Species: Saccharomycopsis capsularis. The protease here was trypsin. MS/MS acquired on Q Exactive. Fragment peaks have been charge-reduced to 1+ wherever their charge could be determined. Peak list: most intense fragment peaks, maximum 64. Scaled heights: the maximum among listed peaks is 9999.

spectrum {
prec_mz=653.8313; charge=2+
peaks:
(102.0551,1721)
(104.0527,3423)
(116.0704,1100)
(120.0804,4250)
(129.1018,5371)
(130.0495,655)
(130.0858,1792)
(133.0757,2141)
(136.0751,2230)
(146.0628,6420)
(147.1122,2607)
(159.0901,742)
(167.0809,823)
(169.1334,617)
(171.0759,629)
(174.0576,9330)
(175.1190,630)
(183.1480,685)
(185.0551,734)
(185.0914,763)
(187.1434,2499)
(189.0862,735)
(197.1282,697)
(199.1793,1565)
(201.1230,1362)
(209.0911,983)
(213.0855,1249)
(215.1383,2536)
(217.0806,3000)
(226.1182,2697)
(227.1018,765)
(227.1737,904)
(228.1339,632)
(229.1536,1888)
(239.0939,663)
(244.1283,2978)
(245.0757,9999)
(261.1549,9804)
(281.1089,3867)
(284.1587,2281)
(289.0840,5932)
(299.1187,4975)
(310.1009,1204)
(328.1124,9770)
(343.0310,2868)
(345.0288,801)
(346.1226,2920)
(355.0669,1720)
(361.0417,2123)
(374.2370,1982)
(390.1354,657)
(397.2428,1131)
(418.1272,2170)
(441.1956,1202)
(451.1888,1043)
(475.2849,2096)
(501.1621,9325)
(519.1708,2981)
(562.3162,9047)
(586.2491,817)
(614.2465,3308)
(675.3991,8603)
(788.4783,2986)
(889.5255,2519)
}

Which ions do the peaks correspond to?
147.1122 → y1 +K
261.1549 → y2 +N
374.2370 → y3 +I
475.2849 → y4 +T
562.3162 → y5 +S
675.3991 → y6 +I
788.4783 → y7 +L
889.5255 → y8 +T
174.0576 → b1 +(ac)-M
289.0840 → b2 +D
418.1272 → b3 +E
519.1708 → b4 +T
129.1018 → y1-H2O
130.0858 → y1-NH3
244.1283 → y2-NH3
501.1621 → b4-H2O
614.2465 → b5-H2O
146.0628 → a1
390.1354 → a3
171.0759 → internal ST-H2O
187.1434 → internal TL-CO
189.0862 → internal ST
197.1282 → internal TL-H2O
199.1793 → internal LI-CO
201.1230 → internal IS
215.1383 → internal TL
217.0806 → internal DE-CO
227.1737 → internal LI
228.1339 → internal IN
245.0757 → internal DE
328.1124 → internal DET-H2O
346.1226 → internal DET
102.0551 → imm(E)
104.0527 → imm(M)

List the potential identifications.
(ac)-MDETLISTINK (confidence 0.99)